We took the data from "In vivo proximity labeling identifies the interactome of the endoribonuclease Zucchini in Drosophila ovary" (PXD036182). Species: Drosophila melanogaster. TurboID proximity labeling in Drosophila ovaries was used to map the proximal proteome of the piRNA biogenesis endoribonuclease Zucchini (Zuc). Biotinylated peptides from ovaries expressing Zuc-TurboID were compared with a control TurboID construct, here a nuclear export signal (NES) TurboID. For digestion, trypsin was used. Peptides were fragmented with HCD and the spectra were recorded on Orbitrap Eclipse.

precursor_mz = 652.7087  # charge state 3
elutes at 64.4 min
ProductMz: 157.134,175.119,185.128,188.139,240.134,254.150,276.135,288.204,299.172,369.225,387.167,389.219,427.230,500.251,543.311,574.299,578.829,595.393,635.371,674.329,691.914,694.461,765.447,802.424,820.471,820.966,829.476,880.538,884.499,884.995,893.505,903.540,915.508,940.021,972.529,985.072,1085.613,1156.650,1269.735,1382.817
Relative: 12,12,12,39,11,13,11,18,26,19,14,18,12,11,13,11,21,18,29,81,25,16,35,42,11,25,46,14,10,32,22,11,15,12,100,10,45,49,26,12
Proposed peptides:
* (cam)-IQQFLLAIGIKPEC(cam)LR | 0.70
Fragment assignments: 972.53 -> y(8), 674.33 -> y(5), 1156.65 -> y(10), 829.48 -> y(14)^2, 1085.61 -> y(9), 802.42 -> y(6), 765.45 -> y(13)^2, 885.00 -> y(15)-17^2, 635.37 -> y(11)^2, 1269.74 -> y(11), 299.17 -> b(2), 691.91 -> y(12)^2, 820.97 -> y(14)-17^2, 893.51 -> y(15)^2, 578.83 -> y(10)^2, 389.22 -> int. QFL, 288.20 -> y(2), 915.51 -> y(7), 543.31 -> y(9)^2, 157.13 -> int. LA-28, 175.12 -> y(1), 185.13 -> int. LA, 427.23 -> b(3), 1382.82 -> y(12), 574.30 -> b(4), 820.47 -> y(14)-18^2, 276.14 -> int. QF, 884.50 -> y(15)-18^2